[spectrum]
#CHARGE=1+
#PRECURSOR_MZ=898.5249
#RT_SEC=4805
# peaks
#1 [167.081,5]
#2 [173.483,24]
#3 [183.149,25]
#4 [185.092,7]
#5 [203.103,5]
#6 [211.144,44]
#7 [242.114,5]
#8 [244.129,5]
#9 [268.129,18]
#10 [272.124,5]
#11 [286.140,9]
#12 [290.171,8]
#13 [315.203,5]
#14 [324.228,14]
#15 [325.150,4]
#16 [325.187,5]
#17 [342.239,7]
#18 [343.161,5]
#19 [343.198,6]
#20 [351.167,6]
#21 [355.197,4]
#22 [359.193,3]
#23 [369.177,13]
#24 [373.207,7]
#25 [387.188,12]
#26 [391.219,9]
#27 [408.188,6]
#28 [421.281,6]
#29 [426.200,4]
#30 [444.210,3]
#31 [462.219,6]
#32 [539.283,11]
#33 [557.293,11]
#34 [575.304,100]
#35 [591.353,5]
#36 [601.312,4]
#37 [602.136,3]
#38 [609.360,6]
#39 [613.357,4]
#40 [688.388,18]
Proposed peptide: PLLPSTTGL 0.98
Modified residues: none | Mass error: +0.5 ppm | Bonds covered: 5 of 8 | Protein match: D-3-phosphoglycerate dehydrogenase (PHGDH, O43175) | Species: Homo sapiens | Observed mass: 897.518 Da
Fragment matches:
  167.081 int(PS-H2O)
  183.149 a2
  185.092 int(PS)
  203.103 int(TT)
  211.144 b2
  268.129 int(PST-H2O)
  286.140 int(PST)
  290.171 y3
  324.228 b3
  373.207 y4-H2O
  387.188 int(PSTT)
  391.219 y4
  421.281 b4
  444.210 int(PSTTG)
  557.293 y6-H2O
  575.304 y6
  591.353 b6-H2O
  609.360 b6
  688.388 y7

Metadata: This one is from Homo sapiens. Conditions of this sample: run type: fraction series; strain: SK-N-MC expressing HLA-A*02:01; material: cells; health: Ewing sarcoma; treatment: untreated; extract: HLA class I peptides (bb7.2 immunoprecipitation); fraction: 2. Which protease was used? None; the peptides were measured undigested. Data acquired on Orbitrap Fusion.